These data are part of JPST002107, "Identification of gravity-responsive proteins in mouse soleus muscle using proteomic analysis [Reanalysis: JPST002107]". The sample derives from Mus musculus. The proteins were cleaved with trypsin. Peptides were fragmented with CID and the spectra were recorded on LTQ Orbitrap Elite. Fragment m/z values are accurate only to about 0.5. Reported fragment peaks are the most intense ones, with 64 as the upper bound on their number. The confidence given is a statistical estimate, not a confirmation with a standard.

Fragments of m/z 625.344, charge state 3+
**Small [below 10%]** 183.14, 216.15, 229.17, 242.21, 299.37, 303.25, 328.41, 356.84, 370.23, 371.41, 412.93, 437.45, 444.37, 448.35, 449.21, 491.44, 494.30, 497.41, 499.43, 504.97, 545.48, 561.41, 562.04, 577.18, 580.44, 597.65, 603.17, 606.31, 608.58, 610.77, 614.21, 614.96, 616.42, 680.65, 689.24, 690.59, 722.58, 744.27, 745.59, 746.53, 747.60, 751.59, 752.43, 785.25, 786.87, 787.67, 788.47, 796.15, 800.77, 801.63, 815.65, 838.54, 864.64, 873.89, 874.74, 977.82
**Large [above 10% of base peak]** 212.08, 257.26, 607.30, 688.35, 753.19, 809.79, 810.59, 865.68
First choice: [Carbamidomethyl]-AQLEFNQIKAEIERK
How sure: 70%
Next best: something unlisted (30%)
Neutral mass: 1873.010 Da
Matched peaks: 809.79: y13++, 257.26: b2, 753.19: y12++, 688.35: y11++, 745.59: y6, 864.64: b14++ or y14-H2O++, 370.23: b3, 303.25: y2, 499.43: b4, 437.45: y7++, 545.48: y4